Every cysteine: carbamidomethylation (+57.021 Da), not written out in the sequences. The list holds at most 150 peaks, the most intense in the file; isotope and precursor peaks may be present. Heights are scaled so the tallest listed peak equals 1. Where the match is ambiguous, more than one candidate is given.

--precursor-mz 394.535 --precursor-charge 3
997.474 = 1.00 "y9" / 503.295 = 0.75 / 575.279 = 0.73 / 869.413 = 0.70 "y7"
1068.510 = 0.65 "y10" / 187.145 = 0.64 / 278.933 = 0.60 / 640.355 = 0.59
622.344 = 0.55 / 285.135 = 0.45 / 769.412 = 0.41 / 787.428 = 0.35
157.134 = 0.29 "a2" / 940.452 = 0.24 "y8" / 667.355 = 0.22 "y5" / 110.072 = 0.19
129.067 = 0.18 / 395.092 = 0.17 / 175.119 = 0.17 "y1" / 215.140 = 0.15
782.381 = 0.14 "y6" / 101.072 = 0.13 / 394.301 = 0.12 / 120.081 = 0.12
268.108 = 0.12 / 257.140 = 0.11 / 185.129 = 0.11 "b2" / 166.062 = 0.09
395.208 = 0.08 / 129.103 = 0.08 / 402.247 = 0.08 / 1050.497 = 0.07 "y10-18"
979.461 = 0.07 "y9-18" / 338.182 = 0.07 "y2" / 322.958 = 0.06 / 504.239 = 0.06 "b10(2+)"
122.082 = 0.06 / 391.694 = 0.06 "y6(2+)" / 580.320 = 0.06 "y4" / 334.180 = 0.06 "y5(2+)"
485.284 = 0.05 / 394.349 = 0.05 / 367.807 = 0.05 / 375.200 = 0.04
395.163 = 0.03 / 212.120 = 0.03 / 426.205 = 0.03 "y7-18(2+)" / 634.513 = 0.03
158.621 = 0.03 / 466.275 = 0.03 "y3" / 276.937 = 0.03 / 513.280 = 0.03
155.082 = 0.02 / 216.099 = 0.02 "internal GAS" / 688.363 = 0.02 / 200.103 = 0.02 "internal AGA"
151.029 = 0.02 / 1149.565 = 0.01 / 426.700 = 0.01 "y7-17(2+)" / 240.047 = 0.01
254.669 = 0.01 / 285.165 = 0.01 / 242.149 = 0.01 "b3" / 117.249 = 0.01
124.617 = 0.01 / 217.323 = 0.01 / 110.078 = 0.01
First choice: LAGASDSNKYR [firm]
Modifications: none
Monoisotopic mass: 1180.5836 Da

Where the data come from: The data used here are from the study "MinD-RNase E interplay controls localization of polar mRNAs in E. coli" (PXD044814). Species sampled: Escherichia coli. Sample conditions: strain: chi1488 (minicell-producing); material: minicells (cell poles); extract: anti-GFP pull-down of MS2-GFP-bound RNA, on-bead tryptic digest. Digestion: trypsin. Instrument = Q Exactive Plus. Charge deconvolution was applied to those fragments whose charge was readable.